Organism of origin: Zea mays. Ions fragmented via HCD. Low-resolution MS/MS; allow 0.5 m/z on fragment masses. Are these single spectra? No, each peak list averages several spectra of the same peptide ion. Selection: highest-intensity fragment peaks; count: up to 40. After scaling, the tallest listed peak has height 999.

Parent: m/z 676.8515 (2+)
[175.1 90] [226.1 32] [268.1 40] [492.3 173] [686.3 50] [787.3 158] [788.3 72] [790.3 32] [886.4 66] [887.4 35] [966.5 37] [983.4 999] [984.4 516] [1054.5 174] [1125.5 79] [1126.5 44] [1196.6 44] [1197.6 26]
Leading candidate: GVAAAPVTNYYAR
Match probability: 99%
Modified residues: none
Formula: C61H93N17O18
Share of listed intensity explained: 96%
Bond coverage: 8 of 12
Order not fixed by the main ion series: G1-V2, N9-A12
Peak labels:
[175.1 90](y1) [226.1 32](none) [268.1 40](none) [492.3 173](y8++) [686.3 50](y5) [787.3 158](y6) [788.3 72](y6 iso1) [790.3 32](none) [886.4 66](y7) [887.4 35](y7 iso1) [966.5 37](y8-NH3) [983.4 999](y8) [984.4 516](y8 iso1) [1054.5 174](y9) [1125.5 79](y10) [1126.5 44](y10 iso1) [1196.6 44](y11) [1197.6 26](y11 iso1)